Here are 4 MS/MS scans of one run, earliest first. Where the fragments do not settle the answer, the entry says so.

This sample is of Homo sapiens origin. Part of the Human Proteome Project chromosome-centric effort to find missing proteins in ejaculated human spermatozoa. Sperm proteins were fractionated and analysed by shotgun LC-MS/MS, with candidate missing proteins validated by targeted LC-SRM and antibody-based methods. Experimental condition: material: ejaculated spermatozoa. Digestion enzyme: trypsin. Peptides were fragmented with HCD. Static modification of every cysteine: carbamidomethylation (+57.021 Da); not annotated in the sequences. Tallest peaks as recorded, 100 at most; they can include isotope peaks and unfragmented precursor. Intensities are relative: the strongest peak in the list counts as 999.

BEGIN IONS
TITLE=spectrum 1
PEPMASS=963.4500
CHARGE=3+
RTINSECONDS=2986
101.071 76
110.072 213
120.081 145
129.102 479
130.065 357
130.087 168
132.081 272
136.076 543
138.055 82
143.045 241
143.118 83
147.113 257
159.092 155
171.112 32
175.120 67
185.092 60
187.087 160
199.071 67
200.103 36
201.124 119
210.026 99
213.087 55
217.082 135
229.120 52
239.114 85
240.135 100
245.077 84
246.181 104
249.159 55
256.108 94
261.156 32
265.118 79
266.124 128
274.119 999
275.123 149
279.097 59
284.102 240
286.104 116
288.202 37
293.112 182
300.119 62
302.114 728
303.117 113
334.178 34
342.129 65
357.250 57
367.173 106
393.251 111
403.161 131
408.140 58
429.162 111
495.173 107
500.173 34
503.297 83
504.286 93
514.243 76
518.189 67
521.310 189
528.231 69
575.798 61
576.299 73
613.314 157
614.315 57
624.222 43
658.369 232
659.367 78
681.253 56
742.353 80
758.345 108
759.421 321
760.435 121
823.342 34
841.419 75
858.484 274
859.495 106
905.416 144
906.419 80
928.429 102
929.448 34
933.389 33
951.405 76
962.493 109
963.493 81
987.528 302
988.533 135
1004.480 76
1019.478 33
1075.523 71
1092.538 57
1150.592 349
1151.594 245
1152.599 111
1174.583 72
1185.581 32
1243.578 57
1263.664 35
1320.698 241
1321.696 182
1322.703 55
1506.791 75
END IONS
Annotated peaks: y1 at 147.11; y2 at 246.18; y3 at 393.25; y4 at 521.31; y4++ at 261.16; y5 at 658.37; y6 at 759.42; y7 at 858.48; y8 at 987.53; y9 at 1150.59; y9++ at 575.80; y10 at 1263.66; y11 at 1320.70; y13 at 1506.79; y20++ at 1185.58; b2 at 302.11; b3 at 403.16; b4 at 518.19; b5 at 681.25; y1-H2O at 129.10; y1-NH3 at 130.09; y4-H2O at 503.30; y4-NH3 at 504.29; b2-H2O at 284.10; b4-H2O at 500.17; a2 at 274.12; internal GI-CO at 143.12; internal GI at 171.11; internal TD-H2O at 199.07; internal AQ at 200.10; internal VT at 201.12; internal TD at 217.08; internal EV at 229.12; internal TH at 239.11; internal DE at 245.08; internal YE-CO at 265.12; internal HQ at 266.12; internal DY at 279.10; internal YE at 293.11; internal GIY at 334.18; internal THQ at 367.17; internal YDE at 408.14; internal TDYD at 495.17; internal THQF at 514.24; imm(Q) at 101.07; imm(H) at 110.07; imm(F) at 120.08; imm(Y) at 136.08; imm(W) at 159.09; a2 M+1 at 275.12; b2 M+1 at 303.12; y9++ M+1 at 576.30; y5 M+1 at 659.37; y7 M+1 at 859.50; y8 M+1 at 988.53; y9 M+1 at 1151.59; y9 M+2 at 1152.60; y11 M+1 at 1321.70; y11 M+2 at 1322.70
Proposed sequence: DWTDYDEKAQESVGIYEVTHQFVK via the M+1 peak (80%); else DWTDYDEKAQ(+0.98)ESVGIYEVTHQFVK (10%)
The 1 Da shift has two readings: isotope or deamidation.
Source protein: CXXC motif containing zinc binding protein (CZIB, Q9NWV4) | Observed mass: 2887.328 Da (M+1 peak)

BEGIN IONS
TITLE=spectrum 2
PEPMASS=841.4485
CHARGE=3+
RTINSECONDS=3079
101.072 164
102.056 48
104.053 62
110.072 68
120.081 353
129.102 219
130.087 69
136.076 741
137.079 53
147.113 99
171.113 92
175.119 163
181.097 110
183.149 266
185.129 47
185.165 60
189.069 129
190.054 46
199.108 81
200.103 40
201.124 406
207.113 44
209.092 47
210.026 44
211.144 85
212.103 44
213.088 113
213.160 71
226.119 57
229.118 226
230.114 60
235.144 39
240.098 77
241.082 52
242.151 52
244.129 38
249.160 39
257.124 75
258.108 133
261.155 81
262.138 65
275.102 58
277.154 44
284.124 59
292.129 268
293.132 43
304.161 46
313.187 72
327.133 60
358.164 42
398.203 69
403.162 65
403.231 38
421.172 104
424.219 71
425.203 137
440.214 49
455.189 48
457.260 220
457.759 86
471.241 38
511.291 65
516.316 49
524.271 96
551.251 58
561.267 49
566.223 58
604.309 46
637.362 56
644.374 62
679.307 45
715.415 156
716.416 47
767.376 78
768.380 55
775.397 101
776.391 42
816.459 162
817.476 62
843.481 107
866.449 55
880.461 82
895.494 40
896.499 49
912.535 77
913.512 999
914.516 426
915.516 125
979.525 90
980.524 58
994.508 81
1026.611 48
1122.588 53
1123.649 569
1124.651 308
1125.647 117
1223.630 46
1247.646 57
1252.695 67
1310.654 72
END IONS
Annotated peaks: y1 at 175.12; y2 at 304.16; y3 at 403.23; y4 at 516.32; y5 at 644.37; y6 at 715.42; y7 at 816.46; y8 at 913.51; y8++ at 457.26; y10 at 1123.65; y11 at 1252.70; b2 at 185.13; b3 at 313.19; b5 at 604.31; b6 at 767.38; b7 at 880.46; b8 at 979.53; y8-H2O at 895.49; b4-NH3 at 424.22; internal PTAQ at 398.20; internal YQE-H2O at 403.16; internal YQE at 421.17; internal PTAQL at 511.29; imm(Q) at 101.07; imm(E) at 102.06; imm(Y) at 136.08; imm(Y) M+1 at 137.08; y8++ M+1 at 457.76; y6 M+1 at 716.42; b6 M+1 at 768.38; y8 M+1 at 914.52; y8 M+2 at 915.52; b8 M+1 at 980.52; y10 M+1 at 1124.65; y10 M+2 at 1125.65
Proposed sequence: LAQQYYLVYQEPIPTAQLVQ(+0.98)R (99%)
Modifications: deamidation on Q20 | Error: +0.8 ppm | Source protein: Proteasome subunit alpha type-2 (PSMA2, P25787) | Observed mass: 2521.324 Da

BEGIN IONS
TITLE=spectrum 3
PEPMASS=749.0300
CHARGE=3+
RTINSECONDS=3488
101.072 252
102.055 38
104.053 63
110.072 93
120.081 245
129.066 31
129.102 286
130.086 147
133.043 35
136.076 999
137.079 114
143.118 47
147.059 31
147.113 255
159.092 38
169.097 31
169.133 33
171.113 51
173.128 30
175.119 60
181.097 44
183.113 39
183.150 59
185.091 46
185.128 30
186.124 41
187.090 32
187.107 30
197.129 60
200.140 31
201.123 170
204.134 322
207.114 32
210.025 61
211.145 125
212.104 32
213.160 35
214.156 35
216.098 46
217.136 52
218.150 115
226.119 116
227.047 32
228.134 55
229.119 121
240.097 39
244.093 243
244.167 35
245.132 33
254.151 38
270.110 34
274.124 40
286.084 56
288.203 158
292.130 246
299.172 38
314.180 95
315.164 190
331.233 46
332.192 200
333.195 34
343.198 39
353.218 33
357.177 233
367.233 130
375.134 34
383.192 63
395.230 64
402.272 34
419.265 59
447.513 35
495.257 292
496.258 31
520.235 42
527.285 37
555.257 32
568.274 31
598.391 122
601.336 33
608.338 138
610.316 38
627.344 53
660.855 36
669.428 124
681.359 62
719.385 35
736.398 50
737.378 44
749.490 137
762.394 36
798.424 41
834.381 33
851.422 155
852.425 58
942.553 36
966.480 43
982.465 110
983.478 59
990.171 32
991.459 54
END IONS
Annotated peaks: y1 at 147.11; y2 at 204.13; y3 at 332.19; y4 at 495.26; y5 at 608.34; y6 at 736.40; y7 at 851.42; y8 at 982.47; y1-NH3 at 130.09; y2-H2O at 186.12; y2-NH3 at 187.11; y3-H2O at 314.18; y3-NH3 at 315.16; a1 at 129.10; internal QVA at 299.17; internal VATA at 343.20; internal DQL at 357.18; internal MDQ at 375.13; imm(Q) at 101.07; imm(M) at 104.05; imm(Y) at 136.08; imm(Y) M+1 at 137.08; y3 M+1 at 333.20; y4 M+1 at 496.26; y7 M+1 at 852.43
Proposed sequence: (+43.01)-LDQVATAVYQMMDQLYQGK (90%)
Modifications: carbamylation on the N-terminus | Error: +5.6 ppm | Source protein: Izumo sperm-egg fusion protein 4 (IZUMO4, Q1ZYL8) | Observed mass: 2244.068 Da

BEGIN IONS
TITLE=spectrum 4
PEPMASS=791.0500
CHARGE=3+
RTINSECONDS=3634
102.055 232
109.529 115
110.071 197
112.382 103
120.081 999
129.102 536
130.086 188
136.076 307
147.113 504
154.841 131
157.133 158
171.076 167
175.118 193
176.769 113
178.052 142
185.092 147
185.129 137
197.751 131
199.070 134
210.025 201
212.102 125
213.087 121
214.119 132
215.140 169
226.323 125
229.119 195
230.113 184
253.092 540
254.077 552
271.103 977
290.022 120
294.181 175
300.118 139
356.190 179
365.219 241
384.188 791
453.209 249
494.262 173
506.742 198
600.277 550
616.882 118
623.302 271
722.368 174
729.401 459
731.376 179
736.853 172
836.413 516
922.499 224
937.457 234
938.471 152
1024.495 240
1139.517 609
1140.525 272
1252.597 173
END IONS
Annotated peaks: y1 at 147.11; y2 at 294.18; y3 at 365.22; y4 at 494.26; y5 at 623.30; y6 at 722.37; y7 at 836.41; y8 at 937.46; y9 at 1024.50; y10 at 1139.52; y11 at 1252.60; b2 at 271.10; b3 at 384.19; b6 at 731.38; y1-H2O at 129.10; y1-NH3 at 130.09; b2-H2O at 253.09; b2-NH3 at 254.08; b4-H2O at 453.21; b5-H2O at 600.28; a3 at 356.19; internal AL-CO at 157.13; internal AL at 185.13; internal NV at 214.12; internal LD at 229.12; imm(E) at 102.06; imm(F) at 120.08; y10 M+1 at 1140.53
Proposed sequence: (+42.01)-NNLSFIETSALDSTNVEEAFK (99%)
Modifications: acetylation on the N-terminus | Error: +2.3 ppm | Source protein: Ras-related protein Rab-11B (RAB11B, Q15907) | Observed mass: 2370.128 Da